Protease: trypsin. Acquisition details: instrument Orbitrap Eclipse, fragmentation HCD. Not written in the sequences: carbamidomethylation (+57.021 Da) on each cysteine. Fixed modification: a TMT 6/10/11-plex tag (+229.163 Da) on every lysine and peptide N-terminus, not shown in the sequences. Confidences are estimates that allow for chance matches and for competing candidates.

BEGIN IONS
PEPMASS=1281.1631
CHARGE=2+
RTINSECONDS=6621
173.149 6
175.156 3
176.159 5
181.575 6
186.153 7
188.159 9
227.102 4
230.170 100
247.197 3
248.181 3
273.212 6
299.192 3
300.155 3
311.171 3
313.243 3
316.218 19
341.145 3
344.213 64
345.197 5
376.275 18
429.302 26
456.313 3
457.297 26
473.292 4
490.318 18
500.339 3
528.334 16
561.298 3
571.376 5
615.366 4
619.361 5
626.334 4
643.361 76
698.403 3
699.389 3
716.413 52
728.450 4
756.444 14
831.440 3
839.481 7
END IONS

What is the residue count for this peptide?
A total of 19 residues.

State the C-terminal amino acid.
Residue: lysine (K).

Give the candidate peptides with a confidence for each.
NIADLM(ox)TQAGVEELDPENK, 99%

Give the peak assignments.
227.102 is internal PE, 230.170 is tag ion, 300.155 is internal IAD, 316.218 is a1, 341.145 is internal PEN, 344.213 is b1, 376.275 is y1, 429.302 is a2, 457.297 is b2, 473.292 is y2-NH3, 490.318 is y2, 500.339 is a3, 528.334 is b3, 615.366 is a4, 619.361 is y3, 626.334 is b4-NH3, 643.361 is b4, 698.403 is y4-H2O, 699.389 is y4-NH3, 716.413 is y4, 728.450 is a5, 756.444 is b5, 831.440 is y5, 839.481 is b6-CH4SO